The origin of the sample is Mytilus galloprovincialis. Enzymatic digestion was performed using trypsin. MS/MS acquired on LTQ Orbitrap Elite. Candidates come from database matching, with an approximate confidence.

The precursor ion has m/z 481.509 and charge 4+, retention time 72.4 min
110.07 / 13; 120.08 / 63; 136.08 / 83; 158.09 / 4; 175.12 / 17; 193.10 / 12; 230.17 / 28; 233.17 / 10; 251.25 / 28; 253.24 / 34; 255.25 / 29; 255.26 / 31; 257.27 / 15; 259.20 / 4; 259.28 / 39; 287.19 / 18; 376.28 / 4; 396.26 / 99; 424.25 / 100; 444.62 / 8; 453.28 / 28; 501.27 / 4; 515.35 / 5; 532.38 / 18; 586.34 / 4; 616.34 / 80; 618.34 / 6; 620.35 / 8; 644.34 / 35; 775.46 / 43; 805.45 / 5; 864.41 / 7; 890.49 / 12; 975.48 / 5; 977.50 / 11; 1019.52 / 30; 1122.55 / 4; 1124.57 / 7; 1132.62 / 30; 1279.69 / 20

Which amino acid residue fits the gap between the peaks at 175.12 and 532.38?
The gap equals 357.26 and corresponds to lysine (K) with a TMT 6/10/11-plex tag, which has a residue mass of 357.26.

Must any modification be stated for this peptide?
Yes, the peptide is modified: a TMT 6/10/11-plex tag on the N-terminus and a TMT 6/10/11-plex tag on K12.

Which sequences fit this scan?
[TMT6plex]-GHGYFLEDGGEK[TMT6plex]R, probability 99%

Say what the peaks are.
110.07 immonium H
120.08 immonium F
136.08 immonium Y
158.09 y1-NH3
175.12 y1
230.17 intact tag
259.20 a1
287.19 b1
396.26 a2
424.25 b2
453.28 a3
501.27 y7-H2O^2
515.35 y2-NH3
532.38 y2
616.34 a4
644.34 b4
775.46 y5
890.49 y6
1132.62 y8
1279.69 y9

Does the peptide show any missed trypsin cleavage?
1, located after K12.